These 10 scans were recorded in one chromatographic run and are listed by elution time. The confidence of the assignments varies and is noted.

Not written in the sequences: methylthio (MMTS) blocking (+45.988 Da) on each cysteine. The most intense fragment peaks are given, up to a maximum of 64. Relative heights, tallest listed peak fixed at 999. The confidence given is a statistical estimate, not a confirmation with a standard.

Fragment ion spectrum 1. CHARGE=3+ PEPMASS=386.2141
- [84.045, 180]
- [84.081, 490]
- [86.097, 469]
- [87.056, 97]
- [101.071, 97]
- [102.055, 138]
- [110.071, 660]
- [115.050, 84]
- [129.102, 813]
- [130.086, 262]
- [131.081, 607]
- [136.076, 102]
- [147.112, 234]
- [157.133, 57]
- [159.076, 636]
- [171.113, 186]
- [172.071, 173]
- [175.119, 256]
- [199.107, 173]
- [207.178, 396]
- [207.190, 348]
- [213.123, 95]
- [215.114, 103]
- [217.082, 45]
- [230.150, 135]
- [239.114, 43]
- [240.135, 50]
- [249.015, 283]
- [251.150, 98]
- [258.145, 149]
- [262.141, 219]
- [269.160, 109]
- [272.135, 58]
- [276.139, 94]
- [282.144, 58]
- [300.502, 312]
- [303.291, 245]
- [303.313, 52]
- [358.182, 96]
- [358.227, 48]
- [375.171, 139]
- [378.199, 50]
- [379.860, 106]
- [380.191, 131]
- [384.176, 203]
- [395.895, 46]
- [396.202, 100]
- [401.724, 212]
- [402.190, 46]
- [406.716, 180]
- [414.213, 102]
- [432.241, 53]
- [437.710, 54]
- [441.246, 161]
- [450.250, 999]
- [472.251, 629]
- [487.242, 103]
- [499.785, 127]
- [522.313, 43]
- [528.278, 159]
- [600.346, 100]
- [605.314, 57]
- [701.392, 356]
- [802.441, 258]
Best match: SAVPTTKPAER
Confidence: 99%
Molecular formula: C49H85N15O17; Calculated monoisotopic mass: 1155.6248 Da; Order taken from the database: S1-A2, P8-E10
Peak annotations:
ion	m/z
y1	175.119
y4	472.251
y5	600.346
y6	701.392
y7	802.441
y7++	401.724
y8++	450.250
y8+++	300.502
y9++	499.785
b2	159.076
b3	258.145
y8-H2O++	441.246
b3-H2O	240.135
a2	131.081
a3	230.150
E-H2O immonium	84.045
K-NH3 immonium	84.081
E immonium	102.055

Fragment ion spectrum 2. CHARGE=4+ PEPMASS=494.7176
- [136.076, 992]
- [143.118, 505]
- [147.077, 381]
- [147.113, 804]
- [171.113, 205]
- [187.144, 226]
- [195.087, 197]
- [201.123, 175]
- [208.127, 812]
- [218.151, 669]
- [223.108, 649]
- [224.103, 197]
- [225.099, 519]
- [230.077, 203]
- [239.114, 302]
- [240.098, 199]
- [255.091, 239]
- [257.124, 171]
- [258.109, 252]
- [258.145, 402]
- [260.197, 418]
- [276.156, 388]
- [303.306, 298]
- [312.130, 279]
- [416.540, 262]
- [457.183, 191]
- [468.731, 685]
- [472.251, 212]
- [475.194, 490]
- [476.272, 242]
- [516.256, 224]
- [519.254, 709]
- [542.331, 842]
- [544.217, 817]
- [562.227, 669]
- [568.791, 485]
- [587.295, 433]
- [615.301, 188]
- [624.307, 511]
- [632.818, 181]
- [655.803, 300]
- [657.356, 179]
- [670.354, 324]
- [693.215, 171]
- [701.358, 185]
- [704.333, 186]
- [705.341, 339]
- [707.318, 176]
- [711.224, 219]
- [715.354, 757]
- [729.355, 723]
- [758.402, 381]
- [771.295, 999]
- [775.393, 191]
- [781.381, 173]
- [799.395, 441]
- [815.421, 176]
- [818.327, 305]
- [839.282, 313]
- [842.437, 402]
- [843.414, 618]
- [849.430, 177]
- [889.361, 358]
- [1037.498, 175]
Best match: HSSYSCQVTHEGHTVEK as its M+1 isotope
Confidence: 99%
Molecular formula: C81H123N25O29S2; Calculated monoisotopic mass: 1973.8360 Da; Order taken from the database: H1-S2, G12-H13, T14-V15
Peak annotations:
ion	m/z
y1	147.113
y2	276.156
y4	476.272
y6	670.354
y7	799.395
y8++	468.731
y9	1037.498
y9++	519.254
y10++	568.791
y11++	632.818
y12++	707.318
b2	225.099
b3	312.130
b4	475.194
b5	562.227
b6	711.224
b7	839.282
y2-H2O	258.145
y7-H2O	781.381
y11-NH3++	624.307
b4-H2O	457.183
b5-H2O	544.217
b6-H2O	693.215
GH internal	195.087
VT internal	201.123
TH internal	239.114
Y immonium	136.076

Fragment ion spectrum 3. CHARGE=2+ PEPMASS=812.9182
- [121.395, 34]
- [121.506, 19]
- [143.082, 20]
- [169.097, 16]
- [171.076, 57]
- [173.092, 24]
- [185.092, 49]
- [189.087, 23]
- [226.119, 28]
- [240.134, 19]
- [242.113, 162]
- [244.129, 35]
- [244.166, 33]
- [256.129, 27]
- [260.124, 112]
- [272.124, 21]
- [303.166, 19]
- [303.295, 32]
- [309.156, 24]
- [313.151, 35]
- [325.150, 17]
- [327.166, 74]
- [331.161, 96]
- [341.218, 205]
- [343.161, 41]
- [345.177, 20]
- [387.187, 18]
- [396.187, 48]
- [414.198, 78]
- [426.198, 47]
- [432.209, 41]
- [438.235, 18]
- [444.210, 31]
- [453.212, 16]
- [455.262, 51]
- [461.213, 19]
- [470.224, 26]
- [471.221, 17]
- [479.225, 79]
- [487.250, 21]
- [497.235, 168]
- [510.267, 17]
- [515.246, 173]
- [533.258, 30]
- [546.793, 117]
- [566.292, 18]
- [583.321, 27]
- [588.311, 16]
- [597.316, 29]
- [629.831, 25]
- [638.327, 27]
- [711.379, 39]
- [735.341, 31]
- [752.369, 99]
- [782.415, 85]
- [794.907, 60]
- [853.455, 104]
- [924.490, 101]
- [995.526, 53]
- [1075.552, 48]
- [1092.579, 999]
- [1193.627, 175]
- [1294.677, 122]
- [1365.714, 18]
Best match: STAATTPAAAAQQNPPK
Confidence: 99%
Molecular formula: C68H113N21O25; Calculated monoisotopic mass: 1623.8216 Da; Order taken from the database: S1-T2, P16-K17
Peak annotations:
ion	m/z
y2	244.166
y3	341.218
y4	455.262
y5	583.321
y6	711.379
y7	782.415
y8	853.455
y9	924.490
y10	995.526
y11	1092.579
y11++	546.793
y12	1193.627
y12++	597.316
y13	1294.677
y14	1365.714
b2	189.087
b3	260.124
b4	331.161
b5	432.209
b6	533.258
y4-NH3	438.235
y5-NH3	566.292
y11-NH3	1075.552
y12-H2O++	588.311
b2-H2O	171.076
b3-H2O	242.113
b4-H2O	313.151
b5-H2O	414.198
b6-H2O	515.246
a4	303.166
AA internal	143.082
PA internal	169.097
TA internal	173.092
TAA-H2O internal	226.119
PAA internal	240.134
TAA internal	244.129
NPP internal	309.156
TAAT internal	345.177
PAAAAQ internal	510.267

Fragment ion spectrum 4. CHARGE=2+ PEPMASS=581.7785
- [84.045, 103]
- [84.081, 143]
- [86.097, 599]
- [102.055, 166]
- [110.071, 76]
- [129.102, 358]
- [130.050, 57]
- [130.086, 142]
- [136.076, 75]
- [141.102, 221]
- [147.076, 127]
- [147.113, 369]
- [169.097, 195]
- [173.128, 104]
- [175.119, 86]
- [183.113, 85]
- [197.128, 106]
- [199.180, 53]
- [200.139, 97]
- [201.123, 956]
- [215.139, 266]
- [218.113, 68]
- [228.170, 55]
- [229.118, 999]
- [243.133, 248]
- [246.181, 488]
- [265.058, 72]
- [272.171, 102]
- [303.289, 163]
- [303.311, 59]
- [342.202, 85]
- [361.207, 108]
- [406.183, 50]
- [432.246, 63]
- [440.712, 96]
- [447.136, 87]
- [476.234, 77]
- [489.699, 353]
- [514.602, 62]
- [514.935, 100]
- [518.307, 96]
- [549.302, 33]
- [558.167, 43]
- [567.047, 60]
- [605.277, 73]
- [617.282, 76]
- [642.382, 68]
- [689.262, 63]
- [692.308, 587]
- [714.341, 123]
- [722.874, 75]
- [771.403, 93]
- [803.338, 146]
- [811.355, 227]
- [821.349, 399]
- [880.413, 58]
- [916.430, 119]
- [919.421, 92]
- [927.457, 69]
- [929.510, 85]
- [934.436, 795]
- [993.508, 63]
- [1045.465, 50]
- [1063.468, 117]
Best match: VELESEDDVK
Confidence: 99%
Molecular formula: C48H79N11O22; Calculated monoisotopic mass: 1161.5401 Da; Order taken from the database: none
Peak annotations:
ion	m/z
y1	147.113
y2	246.181
y3	361.207
y4	476.234
y5	605.277
y6	692.308
y7	821.349
y8	934.436
y9	1063.468
b2	229.118
b3	342.202
y1-H2O	129.102
y1-NH3	130.086
y2-H2O	228.170
y7-H2O	803.338
y8-H2O	916.430
y9-H2O	1045.465
a2	201.123
EL-CO internal	215.139
EL internal	243.133
SEDD internal	447.136
E-H2O immonium	84.045
K-NH3 immonium	84.081
L/I immonium	86.097
E immonium	102.055

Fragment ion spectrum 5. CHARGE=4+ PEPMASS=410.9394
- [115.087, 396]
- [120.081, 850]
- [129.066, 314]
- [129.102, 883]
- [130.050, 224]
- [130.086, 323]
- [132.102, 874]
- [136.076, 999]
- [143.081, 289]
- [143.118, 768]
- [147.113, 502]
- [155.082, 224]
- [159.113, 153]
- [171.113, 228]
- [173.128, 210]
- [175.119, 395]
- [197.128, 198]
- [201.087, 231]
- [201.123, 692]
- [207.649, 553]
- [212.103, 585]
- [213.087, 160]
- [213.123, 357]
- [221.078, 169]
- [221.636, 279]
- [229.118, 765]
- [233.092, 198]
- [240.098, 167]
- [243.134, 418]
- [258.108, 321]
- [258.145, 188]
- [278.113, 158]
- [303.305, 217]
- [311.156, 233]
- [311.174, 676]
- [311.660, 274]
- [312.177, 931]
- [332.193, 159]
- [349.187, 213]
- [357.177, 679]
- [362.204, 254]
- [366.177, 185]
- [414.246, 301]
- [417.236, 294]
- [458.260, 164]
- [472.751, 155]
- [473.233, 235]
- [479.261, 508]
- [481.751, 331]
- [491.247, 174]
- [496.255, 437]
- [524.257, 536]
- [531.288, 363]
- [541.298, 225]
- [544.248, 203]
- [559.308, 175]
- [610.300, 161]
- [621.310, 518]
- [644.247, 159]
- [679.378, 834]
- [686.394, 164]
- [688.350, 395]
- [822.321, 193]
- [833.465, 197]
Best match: VEQLGAEGNVEESQK and an aluminium ion in place of three protons (+23.958 Da), position not fixed by the fragments
Confidence: 40%
Peak annotations:
ion	m/z
y1	147.113
y3	362.204
y4++	258.108
y5	644.247
b2	229.118
b3	357.177
y1-H2O	129.102
y1-NH3	130.086
y2-NH3	258.145
a2	201.123

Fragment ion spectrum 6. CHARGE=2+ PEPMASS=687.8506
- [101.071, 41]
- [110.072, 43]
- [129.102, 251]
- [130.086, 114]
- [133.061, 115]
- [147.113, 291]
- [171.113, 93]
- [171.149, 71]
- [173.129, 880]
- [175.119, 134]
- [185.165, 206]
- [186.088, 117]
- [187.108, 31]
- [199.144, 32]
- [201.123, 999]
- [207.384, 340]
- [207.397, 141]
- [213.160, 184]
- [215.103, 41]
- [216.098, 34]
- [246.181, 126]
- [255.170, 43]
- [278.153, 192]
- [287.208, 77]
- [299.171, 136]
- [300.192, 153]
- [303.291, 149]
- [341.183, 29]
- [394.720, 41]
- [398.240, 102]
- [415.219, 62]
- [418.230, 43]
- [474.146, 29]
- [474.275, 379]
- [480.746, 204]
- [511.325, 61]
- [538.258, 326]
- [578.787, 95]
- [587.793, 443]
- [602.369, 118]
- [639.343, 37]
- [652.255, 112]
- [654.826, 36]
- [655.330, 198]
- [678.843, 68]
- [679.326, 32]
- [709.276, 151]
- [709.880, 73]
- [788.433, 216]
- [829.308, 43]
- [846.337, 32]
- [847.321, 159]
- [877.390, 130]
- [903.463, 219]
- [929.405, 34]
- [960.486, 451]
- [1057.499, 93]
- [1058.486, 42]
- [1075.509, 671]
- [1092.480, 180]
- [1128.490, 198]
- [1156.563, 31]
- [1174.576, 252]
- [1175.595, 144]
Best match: SLVDGN(deam)GEKPVMK
Confidence: 99%
Molecular formula: C58H99N15O21S; Calculated monoisotopic mass: 1373.6861 Da; Order taken from the database: S1-L2, G7-E8, P10-V11
Peak annotations:
ion	m/z
y1	147.113
y2	278.153
y4	474.275
y5	602.369
y7	788.433
y7++	394.720
y8	903.463
y9	960.486
y9++	480.746
y10	1075.509
y10++	538.258
y11	1174.576
y11++	587.793
b2	201.123
b3	300.192
b4	415.219
y1-H2O	129.102
y1-NH3	130.086
y10-H2O	1057.499
y10-NH3	1058.486
y11-H2O	1156.563
y11-H2O++	578.787
a2	173.129
parent-H2O++	678.843
LV-CO internal	185.165
VD-CO internal	187.108
LV internal	213.160
VD internal	215.103

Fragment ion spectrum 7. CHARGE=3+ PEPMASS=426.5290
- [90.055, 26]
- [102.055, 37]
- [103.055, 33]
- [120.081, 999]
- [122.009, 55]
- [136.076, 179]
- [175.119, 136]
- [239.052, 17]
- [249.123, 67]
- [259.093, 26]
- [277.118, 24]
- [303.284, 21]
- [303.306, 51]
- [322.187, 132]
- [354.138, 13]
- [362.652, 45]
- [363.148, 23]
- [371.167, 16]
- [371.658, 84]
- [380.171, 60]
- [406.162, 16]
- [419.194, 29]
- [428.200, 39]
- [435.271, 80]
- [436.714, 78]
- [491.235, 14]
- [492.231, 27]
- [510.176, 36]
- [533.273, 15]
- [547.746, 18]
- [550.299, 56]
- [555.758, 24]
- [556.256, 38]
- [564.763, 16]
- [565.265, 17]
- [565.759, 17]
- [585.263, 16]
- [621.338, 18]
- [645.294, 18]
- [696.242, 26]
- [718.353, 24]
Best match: FEELNADLFR + an aluminium ion in place of three protons (+23.958 Da) (site open)
Confidence: 90%
Peak annotations:
ion	m/z
y1	175.119
y2	322.187
y3	435.271
y5	645.294
y6++	380.171
y7++	436.714
y9++	565.759
b2	277.118
b3	406.162
y6-H2O++	371.167
y6-NH3++	371.658
y7-NH3++	428.200
y8-H2O++	492.231
a2	249.123
EE internal	259.093
E immonium	102.055
F immonium	120.081

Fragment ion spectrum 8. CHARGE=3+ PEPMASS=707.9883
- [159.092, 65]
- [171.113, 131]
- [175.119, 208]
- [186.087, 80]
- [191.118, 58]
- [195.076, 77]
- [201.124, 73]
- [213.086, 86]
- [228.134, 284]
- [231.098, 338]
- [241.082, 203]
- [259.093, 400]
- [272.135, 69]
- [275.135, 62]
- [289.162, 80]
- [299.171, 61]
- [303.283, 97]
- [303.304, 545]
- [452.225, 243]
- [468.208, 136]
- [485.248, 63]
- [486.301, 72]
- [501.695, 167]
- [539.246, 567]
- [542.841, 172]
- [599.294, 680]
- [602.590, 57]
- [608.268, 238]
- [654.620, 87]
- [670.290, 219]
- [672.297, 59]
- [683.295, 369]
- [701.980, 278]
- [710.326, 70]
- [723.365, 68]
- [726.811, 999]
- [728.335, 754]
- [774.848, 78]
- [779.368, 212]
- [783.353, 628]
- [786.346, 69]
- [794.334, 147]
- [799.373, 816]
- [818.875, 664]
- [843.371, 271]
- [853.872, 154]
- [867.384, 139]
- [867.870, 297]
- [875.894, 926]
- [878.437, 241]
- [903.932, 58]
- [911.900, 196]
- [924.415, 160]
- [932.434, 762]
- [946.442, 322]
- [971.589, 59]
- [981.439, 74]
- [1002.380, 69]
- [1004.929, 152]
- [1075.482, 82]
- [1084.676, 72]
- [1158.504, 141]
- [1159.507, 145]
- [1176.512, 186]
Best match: no confident match

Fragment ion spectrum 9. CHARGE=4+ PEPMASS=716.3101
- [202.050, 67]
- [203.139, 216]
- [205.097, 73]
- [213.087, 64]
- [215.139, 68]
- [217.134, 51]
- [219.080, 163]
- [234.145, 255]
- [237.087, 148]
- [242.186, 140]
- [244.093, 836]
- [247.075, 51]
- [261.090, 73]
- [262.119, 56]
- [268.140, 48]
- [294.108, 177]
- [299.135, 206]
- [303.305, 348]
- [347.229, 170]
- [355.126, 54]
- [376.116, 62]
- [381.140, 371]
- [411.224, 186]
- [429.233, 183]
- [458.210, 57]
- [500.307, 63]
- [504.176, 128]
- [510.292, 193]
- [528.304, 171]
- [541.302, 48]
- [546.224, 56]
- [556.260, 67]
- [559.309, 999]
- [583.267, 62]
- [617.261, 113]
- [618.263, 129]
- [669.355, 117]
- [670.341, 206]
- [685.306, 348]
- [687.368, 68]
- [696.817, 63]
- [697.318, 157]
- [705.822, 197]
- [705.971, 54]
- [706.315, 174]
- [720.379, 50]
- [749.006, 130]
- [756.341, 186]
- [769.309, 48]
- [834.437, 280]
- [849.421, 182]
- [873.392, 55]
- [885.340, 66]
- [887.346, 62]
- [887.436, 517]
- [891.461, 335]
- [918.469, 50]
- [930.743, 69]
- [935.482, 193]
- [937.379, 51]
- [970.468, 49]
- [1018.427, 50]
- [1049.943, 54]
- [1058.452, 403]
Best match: AGDMELKPFSGEDYTCITFQPDLSK with an aluminium ion in place of three protons (+23.958 Da) (unlocalised)
Confidence: 40%
Peak annotations:
ion	m/z
y2	234.145
y3	347.229
y5	559.309
y6	687.368
y7	834.437
y8	935.482
y16++	937.379
b3	244.093
b5	504.176
b6	617.261
y5-H2O	541.302
y6-H2O	669.355
y6-NH3	670.341
DME internal	376.116

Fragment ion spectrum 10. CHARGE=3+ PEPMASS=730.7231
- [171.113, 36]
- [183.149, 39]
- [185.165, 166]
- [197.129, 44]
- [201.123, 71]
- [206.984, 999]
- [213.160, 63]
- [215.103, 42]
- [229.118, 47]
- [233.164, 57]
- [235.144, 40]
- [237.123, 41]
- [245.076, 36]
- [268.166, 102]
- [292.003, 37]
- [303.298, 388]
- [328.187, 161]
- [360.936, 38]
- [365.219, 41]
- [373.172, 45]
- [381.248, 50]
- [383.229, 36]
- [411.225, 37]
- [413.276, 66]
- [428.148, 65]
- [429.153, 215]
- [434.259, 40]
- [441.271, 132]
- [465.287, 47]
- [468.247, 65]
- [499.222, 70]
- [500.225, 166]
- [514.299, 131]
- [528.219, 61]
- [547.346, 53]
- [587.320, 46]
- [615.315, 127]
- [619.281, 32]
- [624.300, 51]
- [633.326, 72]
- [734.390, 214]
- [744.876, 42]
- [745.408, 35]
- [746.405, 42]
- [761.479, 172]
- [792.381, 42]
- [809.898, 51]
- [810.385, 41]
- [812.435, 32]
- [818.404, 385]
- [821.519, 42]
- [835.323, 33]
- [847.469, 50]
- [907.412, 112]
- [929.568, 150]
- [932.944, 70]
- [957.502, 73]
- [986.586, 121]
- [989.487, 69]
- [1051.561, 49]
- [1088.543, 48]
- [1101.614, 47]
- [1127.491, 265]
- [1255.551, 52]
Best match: FIGDTVLVDEDGPATILTSVK
Confidence: 90%
Molecular formula: C98H160N22O34; Calculated monoisotopic mass: 2189.1467 Da; Order taken from the database: F1-V6, V8-E10, P13-A14, T15-I16, T18-K21
Peak annotations:
ion	m/z
y4	434.259
y5	547.346
y7	761.479
y7++	381.248
y9	929.568
y9++	465.287
y10	986.586
y11	1101.614
b6	633.326
b7	746.405
b6-H2O	615.315
a2	233.164

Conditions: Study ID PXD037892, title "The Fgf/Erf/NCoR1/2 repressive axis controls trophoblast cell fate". This one is from Mus musculus. The study asks how Fgf/Erk signalling inhibition in mouse trophoblast stem cells turns the repressor Erf into a partner of the NCoR1/2 co-repressor complex to drive differentiation. Flag-tagged Erf or Tbl1x was pulled down from nuclear extracts of PD0325901-treated cells and interactors were identified by mass spectrometry. These two runs are Tbl1x-3xFlag pull-downs after PD treatment. Anti-FLAG M2 co-immunoprecipitation from nuclear extracts of Tbl1x-3xFlag trophoblast stem cells; on-bead trypsin/LysC digestion; nano RSLC coupled to Orbitrap Fusion Lumos or Q Exactive HF. Sample conditions: strain: TSGFP trophoblast stem cell line; material: trophoblast stem cells; genotype: Tbl1x-3xFlag overexpression; treatment: PD0325901; dose: 3 µM; extract: anti-FLAG co-immunoprecipitation of nuclear extract, on-bead digest; method: Q Exactive HF. The proteins underwent trypsin digestion. Ion dissociation was performed by HCD.